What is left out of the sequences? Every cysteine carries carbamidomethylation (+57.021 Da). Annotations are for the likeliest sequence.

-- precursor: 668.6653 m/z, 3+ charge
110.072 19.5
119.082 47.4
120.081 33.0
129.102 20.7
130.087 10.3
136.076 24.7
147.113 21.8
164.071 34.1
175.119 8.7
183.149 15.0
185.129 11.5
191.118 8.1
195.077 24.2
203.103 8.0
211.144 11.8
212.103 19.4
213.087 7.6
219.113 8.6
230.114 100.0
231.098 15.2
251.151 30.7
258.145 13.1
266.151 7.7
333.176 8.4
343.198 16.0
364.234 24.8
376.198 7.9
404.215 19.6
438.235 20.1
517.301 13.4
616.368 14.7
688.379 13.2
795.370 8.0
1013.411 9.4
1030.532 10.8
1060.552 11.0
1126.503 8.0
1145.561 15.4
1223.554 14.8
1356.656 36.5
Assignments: y1 (147.113) | y3 (438.235) | y5 (688.379) | y8 (1030.532) | y9 (1145.561) | y11 (1356.656) | b2 (230.114) | b3 (343.198) | y1-H2O (129.102) | y1-NH3 (130.087) | y2-NH3 (258.145) | b2-H2O (212.103) | b2-NH3 (213.087) | int IA (185.129) | int AF-CO (191.118) | int AF (219.113) | int HI (251.151) | imm H (110.072) | imm F (120.081) | imm Y (136.076)
Proposed sequence: TQIAFSPNN[Deamidated]NEVHIYQK
P(correct): 90%
Close rivals: TQIAFSPN[Deamidated]NNEVHIYQK (prob. 5%)
These differ only in where the modification sits.
Modifications: deamidation on N9
Calculated monoisotopic mass: 2002.9749 Da
Error: -0.4 ppm
Share of listed intensity explained: 59%
Backbone bonds with an ion: 8 of 16
Neutral mass: 2002.974 Da

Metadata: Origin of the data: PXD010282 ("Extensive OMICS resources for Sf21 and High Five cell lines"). The study's record names Spodoptera frugiperda and Trichoplusia ni. Experimental condition: strain: Sf21; material: cells; extract: tryptic peptides, high pH reversed-phase prefractionated; method: MaxQuant Andromeda peak list, HCD FTMS. The enzyme used for digestion was trypsin. Fragments with a clear isotope pattern were recalculated as singly charged ions.